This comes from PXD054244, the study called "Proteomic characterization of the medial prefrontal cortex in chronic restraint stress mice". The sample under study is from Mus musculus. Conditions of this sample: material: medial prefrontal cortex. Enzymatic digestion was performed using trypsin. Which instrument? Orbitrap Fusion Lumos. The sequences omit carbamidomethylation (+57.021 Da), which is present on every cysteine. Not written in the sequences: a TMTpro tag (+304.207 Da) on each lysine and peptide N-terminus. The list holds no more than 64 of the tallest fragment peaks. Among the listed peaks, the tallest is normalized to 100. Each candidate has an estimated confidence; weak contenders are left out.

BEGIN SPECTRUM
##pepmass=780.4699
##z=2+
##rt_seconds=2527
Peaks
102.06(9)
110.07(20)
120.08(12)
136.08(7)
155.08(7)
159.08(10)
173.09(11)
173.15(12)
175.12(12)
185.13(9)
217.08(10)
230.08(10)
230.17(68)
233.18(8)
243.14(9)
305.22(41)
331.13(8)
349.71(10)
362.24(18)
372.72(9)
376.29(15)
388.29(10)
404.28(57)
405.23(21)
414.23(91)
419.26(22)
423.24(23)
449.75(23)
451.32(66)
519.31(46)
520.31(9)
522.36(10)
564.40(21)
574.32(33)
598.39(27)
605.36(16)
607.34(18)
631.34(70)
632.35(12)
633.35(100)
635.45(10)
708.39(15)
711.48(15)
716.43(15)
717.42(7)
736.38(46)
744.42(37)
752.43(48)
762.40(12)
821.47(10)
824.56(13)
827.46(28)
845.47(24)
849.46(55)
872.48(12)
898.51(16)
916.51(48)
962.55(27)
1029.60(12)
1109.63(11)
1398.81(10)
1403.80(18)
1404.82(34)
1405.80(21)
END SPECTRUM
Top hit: NTSELLFK, probability 0.99
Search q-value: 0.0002
Protein: Oxidoreductase NAD-binding domain-containing protein 1 (Oxnad1, Q8VE38)
Position in protein: 217-224
Taxon: Mus musculus
Neutral mass: 1558.925 Da
Residues the ladder does not order: none
Labelled peaks:
102.06: imm. E
120.08: imm. F
305.22: cleaved tag
419.26: b1
451.32: y1
520.31: b2
598.39: y2
607.34: b3
708.39: a4
711.48: y3
736.38: b4
821.47: a5
824.56: y4
849.46: b5
962.55: b6
1109.63: b7